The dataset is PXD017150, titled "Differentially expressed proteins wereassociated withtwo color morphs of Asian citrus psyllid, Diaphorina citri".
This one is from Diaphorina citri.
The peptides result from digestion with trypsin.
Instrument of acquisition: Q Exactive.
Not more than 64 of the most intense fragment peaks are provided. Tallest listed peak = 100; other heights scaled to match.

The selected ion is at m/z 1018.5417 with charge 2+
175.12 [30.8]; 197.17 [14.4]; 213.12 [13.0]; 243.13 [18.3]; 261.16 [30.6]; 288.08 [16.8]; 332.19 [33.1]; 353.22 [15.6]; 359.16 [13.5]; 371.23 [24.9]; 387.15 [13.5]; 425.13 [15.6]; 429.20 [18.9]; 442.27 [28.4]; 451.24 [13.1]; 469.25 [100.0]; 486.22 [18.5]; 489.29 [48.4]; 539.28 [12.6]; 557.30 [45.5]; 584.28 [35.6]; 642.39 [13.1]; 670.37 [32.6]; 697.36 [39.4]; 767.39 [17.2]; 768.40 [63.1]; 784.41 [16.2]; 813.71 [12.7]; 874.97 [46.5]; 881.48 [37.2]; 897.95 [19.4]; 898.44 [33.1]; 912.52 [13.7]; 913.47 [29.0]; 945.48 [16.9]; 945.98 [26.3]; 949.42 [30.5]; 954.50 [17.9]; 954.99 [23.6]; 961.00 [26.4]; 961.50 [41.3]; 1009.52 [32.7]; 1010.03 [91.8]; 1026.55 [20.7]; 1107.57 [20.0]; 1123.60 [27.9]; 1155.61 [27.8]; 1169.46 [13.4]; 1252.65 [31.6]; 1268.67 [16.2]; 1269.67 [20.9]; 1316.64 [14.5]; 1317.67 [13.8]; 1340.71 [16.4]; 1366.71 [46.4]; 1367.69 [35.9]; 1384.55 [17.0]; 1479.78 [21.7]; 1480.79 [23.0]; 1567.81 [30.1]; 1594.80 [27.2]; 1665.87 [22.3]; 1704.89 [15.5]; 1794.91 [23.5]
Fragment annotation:
mz,ion
539.28,b5-H2O
557.30,b5
767.39,b7-NH3
784.41,b7
913.47,b8
945.48,b17^2
945.98,y17-NH3^2
954.50,y17^2
954.99,y17^2 13C
1009.52,precursor-H2O^2
1010.03,precursor-NH3^2
1026.55,y9
1123.60,b10
1252.65,y11
1366.71,b12
1479.78,y13
1480.79,y13 13C
Rank 1: KVEAENIEPLRSIGHESK (80%); KVEAEINEPLRSIGHESK (10%)
The order of two neighbouring residues is in doubt.